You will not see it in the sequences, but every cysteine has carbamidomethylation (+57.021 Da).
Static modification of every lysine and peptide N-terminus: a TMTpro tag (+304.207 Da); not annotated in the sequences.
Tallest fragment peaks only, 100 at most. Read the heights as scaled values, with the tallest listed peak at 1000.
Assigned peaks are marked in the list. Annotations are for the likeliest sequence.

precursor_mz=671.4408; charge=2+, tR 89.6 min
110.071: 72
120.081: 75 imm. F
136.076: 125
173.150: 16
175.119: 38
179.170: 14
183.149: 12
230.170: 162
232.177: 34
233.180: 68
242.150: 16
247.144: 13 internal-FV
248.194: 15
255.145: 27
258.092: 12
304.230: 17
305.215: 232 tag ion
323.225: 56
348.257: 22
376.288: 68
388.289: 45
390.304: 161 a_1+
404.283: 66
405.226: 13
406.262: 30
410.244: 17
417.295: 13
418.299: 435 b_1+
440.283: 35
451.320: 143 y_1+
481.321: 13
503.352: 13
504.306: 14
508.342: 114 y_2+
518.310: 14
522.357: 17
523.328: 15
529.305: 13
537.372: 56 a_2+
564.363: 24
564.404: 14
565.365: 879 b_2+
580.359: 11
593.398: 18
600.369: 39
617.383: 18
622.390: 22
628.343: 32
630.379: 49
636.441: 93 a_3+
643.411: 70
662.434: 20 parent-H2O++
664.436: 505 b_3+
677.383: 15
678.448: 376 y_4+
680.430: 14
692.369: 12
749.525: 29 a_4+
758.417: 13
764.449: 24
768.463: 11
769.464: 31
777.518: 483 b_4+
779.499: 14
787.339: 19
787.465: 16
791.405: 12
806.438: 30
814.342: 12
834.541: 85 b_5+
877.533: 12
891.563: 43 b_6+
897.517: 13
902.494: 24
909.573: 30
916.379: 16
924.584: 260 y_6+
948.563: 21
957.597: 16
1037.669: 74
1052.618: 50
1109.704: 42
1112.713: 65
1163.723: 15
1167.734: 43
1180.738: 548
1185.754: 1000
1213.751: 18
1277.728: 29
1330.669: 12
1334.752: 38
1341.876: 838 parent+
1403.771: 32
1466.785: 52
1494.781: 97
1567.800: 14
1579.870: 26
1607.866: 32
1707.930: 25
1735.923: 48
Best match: LFVIGGK, 90%; or LFVGGIK, 5%
Mods: only the fixed ones
Chemical formula: C52[13C]14H110N10[15N]4O14
Precursor mass error: -0.5 ppm
Explained intensity: 55%
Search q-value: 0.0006
Protein: Kelch repeat and BTB (POZ) domain containing 3 (Predicted), isoform CRA_a (Kbtbd3, A6KQJ4)
Measured neutral mass: 1340.867 Da
Order not fixed by the main ion series: none

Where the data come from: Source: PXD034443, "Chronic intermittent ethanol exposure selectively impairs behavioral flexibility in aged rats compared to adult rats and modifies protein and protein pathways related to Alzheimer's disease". Sample source (organism): Rattus norvegicus. Protease for the digest: trypsin. The mass spectrometer was Q Exactive HF.